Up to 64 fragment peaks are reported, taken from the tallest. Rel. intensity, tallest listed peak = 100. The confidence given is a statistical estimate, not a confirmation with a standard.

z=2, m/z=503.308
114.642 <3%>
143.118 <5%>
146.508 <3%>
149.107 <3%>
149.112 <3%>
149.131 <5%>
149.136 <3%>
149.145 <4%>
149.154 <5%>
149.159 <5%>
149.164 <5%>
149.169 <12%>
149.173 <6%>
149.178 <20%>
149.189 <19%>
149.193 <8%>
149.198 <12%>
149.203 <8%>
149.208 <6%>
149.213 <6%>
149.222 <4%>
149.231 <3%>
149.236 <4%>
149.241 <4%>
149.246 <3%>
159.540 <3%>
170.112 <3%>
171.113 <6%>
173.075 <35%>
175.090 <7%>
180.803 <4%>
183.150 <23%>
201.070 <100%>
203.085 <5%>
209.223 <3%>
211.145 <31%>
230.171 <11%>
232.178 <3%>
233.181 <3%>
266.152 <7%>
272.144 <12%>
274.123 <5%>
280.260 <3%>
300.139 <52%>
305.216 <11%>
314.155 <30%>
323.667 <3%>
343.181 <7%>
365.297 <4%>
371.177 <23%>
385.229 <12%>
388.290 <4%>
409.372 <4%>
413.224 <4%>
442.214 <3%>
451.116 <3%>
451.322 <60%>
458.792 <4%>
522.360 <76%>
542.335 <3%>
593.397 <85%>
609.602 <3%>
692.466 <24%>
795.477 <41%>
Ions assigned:
143.118 → internal VA-CO
171.113 → internal VA
173.075 → internal PC-CO
175.090 → internal CV-CO
183.150 → a2
201.070 → internal PC
203.085 → internal CV
211.145 → b2
274.123 → internal CVA
300.139 → internal PCV
305.216 → cleaved tag
314.155 → b3
371.177 → internal PCVA
385.229 → a4
413.224 → b4
442.214 → internal PCVAA
451.322 → y1
522.360 → y2
593.397 → y3
692.466 → y4
795.477 → y5
Assignment: LPCVAAK[+304.2071]
Match confidence: 0.95
PTMs: a TMTpro tag on K7
Calculated mass: 1004.6013 Da
Matched intensity: 72%
Backbone bonds with an ion: 5 of 6
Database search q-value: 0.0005
Neutral mass: 1004.601 Da

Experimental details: This one is from Mus musculus. Experimental condition: strain: Ts65Dn x B6C3F1 offspring; material: cerebral cortex synaptic fraction; extract: Triton-insoluble synaptic fraction. Protein cleavage by trypsin. The measurements were made on Orbitrap Fusion.